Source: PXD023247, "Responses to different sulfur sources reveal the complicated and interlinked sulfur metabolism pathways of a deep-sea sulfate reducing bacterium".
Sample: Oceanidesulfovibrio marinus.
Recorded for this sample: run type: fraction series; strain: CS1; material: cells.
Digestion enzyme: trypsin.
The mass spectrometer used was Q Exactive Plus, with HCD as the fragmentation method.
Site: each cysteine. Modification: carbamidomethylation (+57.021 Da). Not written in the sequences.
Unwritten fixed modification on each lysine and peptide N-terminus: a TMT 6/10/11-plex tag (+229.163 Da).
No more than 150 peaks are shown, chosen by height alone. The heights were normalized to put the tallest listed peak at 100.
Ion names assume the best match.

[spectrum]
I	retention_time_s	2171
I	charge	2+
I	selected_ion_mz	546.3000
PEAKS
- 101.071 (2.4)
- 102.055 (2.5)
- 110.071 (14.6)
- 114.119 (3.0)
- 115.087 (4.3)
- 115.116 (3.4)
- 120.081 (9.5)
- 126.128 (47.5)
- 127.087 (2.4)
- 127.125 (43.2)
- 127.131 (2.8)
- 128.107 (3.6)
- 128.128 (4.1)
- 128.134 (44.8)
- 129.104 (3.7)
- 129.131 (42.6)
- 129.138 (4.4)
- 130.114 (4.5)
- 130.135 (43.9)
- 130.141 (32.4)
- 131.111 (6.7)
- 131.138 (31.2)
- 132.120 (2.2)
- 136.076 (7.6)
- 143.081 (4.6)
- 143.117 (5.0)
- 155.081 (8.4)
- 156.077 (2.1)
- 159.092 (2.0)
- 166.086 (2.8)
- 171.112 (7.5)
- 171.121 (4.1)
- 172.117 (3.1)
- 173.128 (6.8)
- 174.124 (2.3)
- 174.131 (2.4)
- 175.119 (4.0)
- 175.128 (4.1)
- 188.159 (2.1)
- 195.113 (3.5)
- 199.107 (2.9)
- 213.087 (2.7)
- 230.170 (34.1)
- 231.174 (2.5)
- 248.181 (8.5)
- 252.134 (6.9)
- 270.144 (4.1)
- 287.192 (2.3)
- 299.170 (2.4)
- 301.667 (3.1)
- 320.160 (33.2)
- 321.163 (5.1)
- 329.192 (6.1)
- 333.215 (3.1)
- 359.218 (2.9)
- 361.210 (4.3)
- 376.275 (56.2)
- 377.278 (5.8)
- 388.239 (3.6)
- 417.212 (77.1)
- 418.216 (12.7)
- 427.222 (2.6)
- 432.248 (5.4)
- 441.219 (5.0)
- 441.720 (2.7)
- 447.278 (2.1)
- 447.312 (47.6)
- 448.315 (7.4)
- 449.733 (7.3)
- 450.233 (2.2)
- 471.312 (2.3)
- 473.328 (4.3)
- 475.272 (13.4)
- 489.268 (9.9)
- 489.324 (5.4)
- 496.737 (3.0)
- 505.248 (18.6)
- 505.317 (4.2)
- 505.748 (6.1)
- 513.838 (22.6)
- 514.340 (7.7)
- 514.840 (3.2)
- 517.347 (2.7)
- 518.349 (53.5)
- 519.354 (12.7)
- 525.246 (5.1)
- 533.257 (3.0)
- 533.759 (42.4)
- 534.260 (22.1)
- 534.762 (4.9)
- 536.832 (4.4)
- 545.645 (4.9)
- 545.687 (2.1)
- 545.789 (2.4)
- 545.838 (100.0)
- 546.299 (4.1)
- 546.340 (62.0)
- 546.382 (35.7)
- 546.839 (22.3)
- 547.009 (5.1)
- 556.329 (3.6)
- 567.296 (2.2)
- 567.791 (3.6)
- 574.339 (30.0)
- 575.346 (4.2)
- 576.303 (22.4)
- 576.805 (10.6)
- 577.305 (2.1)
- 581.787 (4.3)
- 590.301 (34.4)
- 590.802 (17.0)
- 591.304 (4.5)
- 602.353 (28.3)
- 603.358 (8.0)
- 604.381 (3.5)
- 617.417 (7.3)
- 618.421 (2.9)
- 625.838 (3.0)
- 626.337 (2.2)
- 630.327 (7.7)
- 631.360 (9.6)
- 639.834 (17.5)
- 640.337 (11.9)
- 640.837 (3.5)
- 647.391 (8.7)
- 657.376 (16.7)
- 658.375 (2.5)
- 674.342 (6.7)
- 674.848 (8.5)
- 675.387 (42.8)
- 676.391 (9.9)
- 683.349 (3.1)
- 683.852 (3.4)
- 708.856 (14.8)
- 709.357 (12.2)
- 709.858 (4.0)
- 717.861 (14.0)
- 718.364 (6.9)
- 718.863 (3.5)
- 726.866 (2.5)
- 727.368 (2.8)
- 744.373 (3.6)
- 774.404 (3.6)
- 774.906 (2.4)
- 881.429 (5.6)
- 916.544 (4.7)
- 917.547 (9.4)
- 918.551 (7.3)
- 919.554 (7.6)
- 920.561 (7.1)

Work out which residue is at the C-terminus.
F = phenylalanine.

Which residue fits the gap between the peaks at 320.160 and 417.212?
The peaks are 97.052 apart, matching proline (P) with residue mass 97.053.

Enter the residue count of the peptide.
9 amino acid residues.

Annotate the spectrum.
imm F = 120.081, reporter ion = 126.128, reporter ion = 127.125, reporter ion = 127.131, reporter ion = 128.128, reporter ion = 128.134, reporter ion = 129.131, reporter ion = 129.138, reporter ion = 130.135, reporter ion = 130.141, reporter ion = 131.138, y1 = 166.086, intact tag = 230.170, intact tag iso1 = 231.174, int. PPG = 252.134, b1 = 287.192, y3 = 320.160, y3 iso1 = 321.163, b2 = 388.239, y4 = 417.212, y4 iso1 = 418.216, a3 = 447.278, b3 = 475.272, p++ = 546.299, a4 = 546.340, b4-H2O = 556.329, b4 = 574.339, b4 iso1 = 575.346, a5 = 647.391, b5-H2O = 657.376, b5-H2O iso1 = 658.375, b5 = 675.387, b5 iso1 = 676.391

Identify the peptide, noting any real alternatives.
- GTSVTPPGF (0.99)

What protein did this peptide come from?
Multifunctional fusion protein (nuoB, A0ABX6NNN2), residues 190 to 198.